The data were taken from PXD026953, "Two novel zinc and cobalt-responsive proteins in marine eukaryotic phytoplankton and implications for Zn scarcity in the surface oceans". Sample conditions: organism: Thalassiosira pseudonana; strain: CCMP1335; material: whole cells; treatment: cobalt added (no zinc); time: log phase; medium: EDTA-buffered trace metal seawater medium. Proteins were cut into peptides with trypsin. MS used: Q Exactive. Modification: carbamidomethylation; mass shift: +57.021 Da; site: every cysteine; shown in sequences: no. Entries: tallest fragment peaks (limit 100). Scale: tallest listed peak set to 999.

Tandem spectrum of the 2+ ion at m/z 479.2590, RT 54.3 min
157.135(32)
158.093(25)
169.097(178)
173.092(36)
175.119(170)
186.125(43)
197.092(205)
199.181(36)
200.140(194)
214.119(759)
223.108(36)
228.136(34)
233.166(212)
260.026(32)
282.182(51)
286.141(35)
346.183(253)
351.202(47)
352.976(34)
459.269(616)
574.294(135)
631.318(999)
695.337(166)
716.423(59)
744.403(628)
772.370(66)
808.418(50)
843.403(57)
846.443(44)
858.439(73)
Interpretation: VNIGDLGGGR [almost certain]
PTMs: none; Elemental formula: C39H68N14O14; Cleavages seen: 7 of 9; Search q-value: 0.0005; Protein match: NADH dehydrogenase [ubiquinone] 1 alpha subcomplex subunit 12 (THAPSDRAFT_21599, B8BWT6)
Ions assigned: [(158.093, "y1-NH3"), (175.119, "y1"), (186.125, "a2"), (197.092, "b2-NH3"), (200.140, "internal NI-CO"), (214.119, "b2"), (228.136, "internal NI"), (286.141, "internal IGD"), (346.183, "y4"), (459.269, "y5"), (574.294, "y6"), (631.318, "y7"), (744.403, "y8"), (858.439, "y9")]